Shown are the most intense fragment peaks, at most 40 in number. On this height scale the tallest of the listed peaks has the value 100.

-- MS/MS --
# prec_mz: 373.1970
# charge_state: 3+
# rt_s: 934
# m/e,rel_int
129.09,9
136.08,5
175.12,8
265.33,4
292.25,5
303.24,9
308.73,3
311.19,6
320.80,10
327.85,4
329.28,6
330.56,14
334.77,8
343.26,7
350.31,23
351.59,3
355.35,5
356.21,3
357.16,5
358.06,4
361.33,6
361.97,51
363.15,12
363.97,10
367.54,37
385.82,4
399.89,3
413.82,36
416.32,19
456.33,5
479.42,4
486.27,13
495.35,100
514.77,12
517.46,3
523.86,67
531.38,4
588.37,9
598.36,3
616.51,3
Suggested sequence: AGYTAVVSH[+57.0215]R (moderate)
Measured neutral mass: 1116.569 Da
Peak assignments: 175.12 y1, 456.33 y3, 327.85 y5++, 413.82 y7++, 495.35 y8++, 330.56 y8+++, 523.86 y9++, 129.09 b2, 292.25 b3, 486.27 y8-H2O++, 514.77 y9-H2O++, 367.54 precursor-H2O+++, 136.08 immonium Y

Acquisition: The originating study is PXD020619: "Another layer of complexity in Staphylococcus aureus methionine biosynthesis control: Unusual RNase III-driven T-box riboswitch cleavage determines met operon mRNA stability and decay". Sample: Staphylococcus aureus subsp. aureus str. Newman. The sample: strain: Newman; material: cells; medium: chemically defined medium without methionine; treatment: methionine addition after methionine deprivation; dose: 10 mM methionine; time: 60 min after methionine addition; method: Orbitrap Elite, label-free. For digestion, trypsin was used. Fragmentation | CID. Fragment m/z values are accurate only to about 0.5.